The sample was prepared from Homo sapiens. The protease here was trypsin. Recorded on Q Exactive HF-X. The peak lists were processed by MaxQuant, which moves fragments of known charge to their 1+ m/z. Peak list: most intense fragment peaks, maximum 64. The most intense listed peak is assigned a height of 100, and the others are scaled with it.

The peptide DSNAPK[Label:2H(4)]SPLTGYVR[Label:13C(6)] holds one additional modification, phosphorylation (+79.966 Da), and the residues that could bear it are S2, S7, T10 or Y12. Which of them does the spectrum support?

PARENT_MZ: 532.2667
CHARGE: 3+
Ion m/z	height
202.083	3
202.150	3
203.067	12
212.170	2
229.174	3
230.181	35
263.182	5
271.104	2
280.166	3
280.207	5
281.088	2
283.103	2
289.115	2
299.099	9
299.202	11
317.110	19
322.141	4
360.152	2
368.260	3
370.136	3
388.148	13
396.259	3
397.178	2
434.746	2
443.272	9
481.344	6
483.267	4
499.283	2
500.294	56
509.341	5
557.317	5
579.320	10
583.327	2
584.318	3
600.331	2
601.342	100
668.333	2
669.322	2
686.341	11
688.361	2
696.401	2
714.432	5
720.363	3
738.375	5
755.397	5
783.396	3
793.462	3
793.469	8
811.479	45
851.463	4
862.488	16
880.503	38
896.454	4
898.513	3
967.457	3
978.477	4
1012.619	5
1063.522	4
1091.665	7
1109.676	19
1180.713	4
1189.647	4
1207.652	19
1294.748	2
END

The ion evidence from y(5) at 601.342, y(6) at 714.432 and y(7) at 811.479 matches a modified S7 and not a modification on T10. Evidence: b(3) at 317.110, b(4) at 388.148 and y(10) at 1207.652. Fits S7. Does not fit S2. Ion evidence (y(4) at 500.294, y(5) at 601.342 and y(7) at 811.479) fits S7, not Y12. Modification site S7, peptide DSNAPK[Label:2H(4)]S[Phospho]PLTGYVR[Label:13C(6)].

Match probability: 99%
Peak labels: 202.083 (int(SN)); 203.067 (b(2)); 230.181 (int(PK[Label:2H(4)])); 263.182 (y(2)-17); 280.207 (y(2)); 289.115 (a(3)); 299.099 (b(3)-18); 317.110 (b(3)); 322.141 (int(TGY)); 360.152 (a(4)); 370.136 (b(4)-18); 388.148 (b(4)); 397.178 (int(PK[Label:2H(4)]S[Phospho])); 443.272 (y(3)); 483.267 (y(4)-17); 500.294 (y(4)); 583.327 (y(5)-18); 584.318 (y(5)-17); 601.342 (y(5)); 686.341 (b(7)-98); 688.361 (y(12)-17^2+); 714.432 (y(6)); 783.396 (b(8)-98); 793.469 (y(7)-18); 811.479 (y(7)); 880.503 (y(8)-98); 978.477 (y(8)); 1012.619 (y(9)-98); 1109.676 (y(10)-98); 1180.713 (y(11)-98); 1189.647 (y(10)-18); 1207.652 (y(10)); 1294.748 (y(12)-98)